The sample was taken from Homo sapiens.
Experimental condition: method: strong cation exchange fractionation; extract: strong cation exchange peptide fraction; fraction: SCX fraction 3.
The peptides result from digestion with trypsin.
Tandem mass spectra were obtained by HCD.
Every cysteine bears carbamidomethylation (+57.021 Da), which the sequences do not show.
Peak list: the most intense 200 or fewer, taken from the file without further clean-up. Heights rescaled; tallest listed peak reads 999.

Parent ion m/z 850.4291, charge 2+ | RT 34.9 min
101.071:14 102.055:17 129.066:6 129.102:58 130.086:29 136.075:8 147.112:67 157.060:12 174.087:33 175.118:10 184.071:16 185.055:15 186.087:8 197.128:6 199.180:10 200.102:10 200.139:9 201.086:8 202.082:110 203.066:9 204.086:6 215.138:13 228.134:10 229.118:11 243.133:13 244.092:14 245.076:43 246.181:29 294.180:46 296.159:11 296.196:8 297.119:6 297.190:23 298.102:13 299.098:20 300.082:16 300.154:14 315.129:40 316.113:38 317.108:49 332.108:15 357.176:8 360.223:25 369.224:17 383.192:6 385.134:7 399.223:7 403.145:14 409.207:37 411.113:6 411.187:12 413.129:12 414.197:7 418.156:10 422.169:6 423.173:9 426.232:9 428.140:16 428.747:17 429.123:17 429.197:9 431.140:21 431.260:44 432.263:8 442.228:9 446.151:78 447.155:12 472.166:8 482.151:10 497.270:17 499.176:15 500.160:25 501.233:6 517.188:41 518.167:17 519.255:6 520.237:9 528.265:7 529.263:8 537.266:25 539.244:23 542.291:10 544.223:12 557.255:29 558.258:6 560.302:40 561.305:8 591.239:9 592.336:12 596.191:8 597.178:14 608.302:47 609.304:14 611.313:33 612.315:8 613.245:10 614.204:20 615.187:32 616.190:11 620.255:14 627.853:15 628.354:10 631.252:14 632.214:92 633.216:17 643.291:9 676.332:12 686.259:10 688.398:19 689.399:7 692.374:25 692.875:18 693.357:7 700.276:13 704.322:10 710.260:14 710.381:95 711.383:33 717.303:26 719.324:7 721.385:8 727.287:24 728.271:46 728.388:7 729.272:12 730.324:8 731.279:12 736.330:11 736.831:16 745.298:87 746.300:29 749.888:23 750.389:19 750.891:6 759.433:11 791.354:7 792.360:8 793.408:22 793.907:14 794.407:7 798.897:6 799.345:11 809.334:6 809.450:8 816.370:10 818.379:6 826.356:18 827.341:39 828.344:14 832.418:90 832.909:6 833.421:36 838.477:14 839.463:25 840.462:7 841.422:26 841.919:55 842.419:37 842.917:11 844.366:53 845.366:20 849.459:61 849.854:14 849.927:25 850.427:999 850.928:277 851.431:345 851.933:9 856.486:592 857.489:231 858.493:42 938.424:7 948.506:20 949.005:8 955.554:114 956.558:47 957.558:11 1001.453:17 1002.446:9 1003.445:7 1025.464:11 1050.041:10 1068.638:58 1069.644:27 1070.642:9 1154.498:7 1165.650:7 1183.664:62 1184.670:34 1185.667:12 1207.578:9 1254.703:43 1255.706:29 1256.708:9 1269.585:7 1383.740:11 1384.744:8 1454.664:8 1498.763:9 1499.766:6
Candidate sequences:
* NSDEADLVPAKEANVK: very strong, 99%
Share of listed intensity explained: 80%
Cleavages seen: 15 of 15
From protein: Chromobox protein homolog 1 (CBX1, P83916)
Protein's organism: Homo sapiens
Precursor neutral mass: 1698.844 Da
Matched peaks:
102.055: Imm-E
129.102: y1-H2O
130.086: y1-NH3
147.112: y1
174.087: a2
184.071: b2-H2O
185.055: b2-NH3
186.087: internal AN
197.128: internal VP
200.139: internal AK
201.086: internal EA
202.082: b2
203.066: internal SD
229.118: internal DL
245.076: internal DE
246.181: y2
297.119: internal EAN-H2O
297.190: internal PAK
298.102: internal DEA-H2O
299.098: b3-H2O
300.082: b3-NH3
300.154: internal ADL
315.129: internal EAN
316.113: internal DEA
317.108: b3
332.108: internal SDE
360.223: y3
399.223: internal ADLV
403.145: internal SDEA
414.197: internal EANV
418.156: a4
426.232: internal PAKE
428.140: b4-H2O
428.747: y8^2
429.123: b4-NH3
429.197: internal EADL
431.140: internal DEAD
431.260: y4
432.263: y4 13C
446.151: b4
447.155: b4 13C
497.270: internal PAKEA
499.176: b5-H2O
500.160: b5-NH3
517.188: b5
542.291: y5-H2O
560.302: y5
561.305: y5 13C
592.336: y11^2
611.313: internal PAKEAN
612.315: internal PAKEAN 13C
614.204: b6-H2O
615.187: b6-NH3
616.190: b6-NH3 13C
627.853: y12^2
628.354: y12^2 13C
632.214: b6
633.216: b6 13C
688.398: y6
689.399: y6 13C
692.374: y13^2
692.875: y13^2 13C
717.303: a7
719.324: b14-NH3^2
727.287: b7-H2O
728.271: b7-NH3
729.272: b7-NH3 13C
745.298: b7
746.300: b7 13C
749.888: y14^2
750.389: y14^2 13C
750.891: y14^2 13C2
759.433: y7
793.408: y15^2
793.907: y15^2 13C
794.407: y15^2 13C2
816.370: a8
826.356: b8-H2O
827.341: b8-NH3
828.344: b8-NH3 13C
838.477: y8-H2O
839.463: y8-NH3
840.462: y8-NH3 13C
841.422: parent-H2O^2
841.919: parent-NH3^2
842.419: parent-NH3^2 13C
842.917: parent-NH3^2 13C2
844.366: b8
845.366: b8 13C
850.427: parent^2
850.928: parent^2 13C
851.431: parent^2 13C2
851.933: parent^2 13C3
856.486: y8
857.489: y8 13C
858.493: y8 13C2
955.554: y9
956.558: y9 13C
957.558: y9 13C2
1068.638: y10
1069.644: y10 13C
1070.642: y10 13C2
1165.650: y11-H2O
1183.664: y11
1184.670: y11 13C
1185.667: y11 13C2
1254.703: y12
1255.706: y12 13C
1256.708: y12 13C2
1269.585: b12
1383.740: y13
1384.744: y13 13C
1454.664: b14
1498.763: y14
1499.766: y14 13C